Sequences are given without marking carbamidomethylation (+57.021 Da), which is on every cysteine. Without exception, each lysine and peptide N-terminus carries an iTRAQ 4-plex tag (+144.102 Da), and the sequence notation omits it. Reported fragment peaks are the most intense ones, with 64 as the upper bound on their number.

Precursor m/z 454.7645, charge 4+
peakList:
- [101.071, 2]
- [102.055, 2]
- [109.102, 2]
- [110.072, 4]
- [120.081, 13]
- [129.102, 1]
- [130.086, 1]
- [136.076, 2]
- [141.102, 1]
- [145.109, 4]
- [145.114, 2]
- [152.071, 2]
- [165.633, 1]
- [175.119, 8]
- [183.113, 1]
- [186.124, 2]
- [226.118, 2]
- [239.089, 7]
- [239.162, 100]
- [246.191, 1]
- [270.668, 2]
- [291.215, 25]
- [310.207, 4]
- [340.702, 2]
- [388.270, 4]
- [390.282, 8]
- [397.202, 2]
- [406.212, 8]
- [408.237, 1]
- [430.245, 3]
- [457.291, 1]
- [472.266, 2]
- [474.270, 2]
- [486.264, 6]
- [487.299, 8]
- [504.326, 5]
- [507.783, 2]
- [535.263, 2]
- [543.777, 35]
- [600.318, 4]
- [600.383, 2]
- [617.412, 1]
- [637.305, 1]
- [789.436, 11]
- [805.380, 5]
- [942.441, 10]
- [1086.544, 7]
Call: HLREYQDLLNVK
Posterior probability: 99%
Elemental formula: C76[13C]6H134N22[15N]2O22
Precursor mass error: +2.3 ppm
Intensity explained: 37%
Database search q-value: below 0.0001
Order taken from the database: H1-E4
Fragment ions: 291.22 = y1 +K, 390.28 = y2 +V, 504.33 = y3 +N, 617.41 = y4 +L, 487.30 = y7²⁺ +QDL, 340.70 = b4²⁺, 486.26 = b6²⁺ +YQ, 1086.54 = b7 +D, 543.78 = b7²⁺, 600.32 = b8²⁺ +L, 600.38 = y4-NH3, 535.26 = b7-NH3²⁺, 101.07 = imm Q, 102.06 = imm E, 110.07 = imm H, 136.08 = imm Y, 145.11 = whole tag

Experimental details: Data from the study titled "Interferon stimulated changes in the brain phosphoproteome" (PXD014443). The sample originates from Mus musculus. Conditions of this sample: material: primary astrocytes; extract: singly phosphorylated peptides; fraction: 2. Proteolysis was carried out with trypsin. Measurements were performed with Q Exactive as the instrument.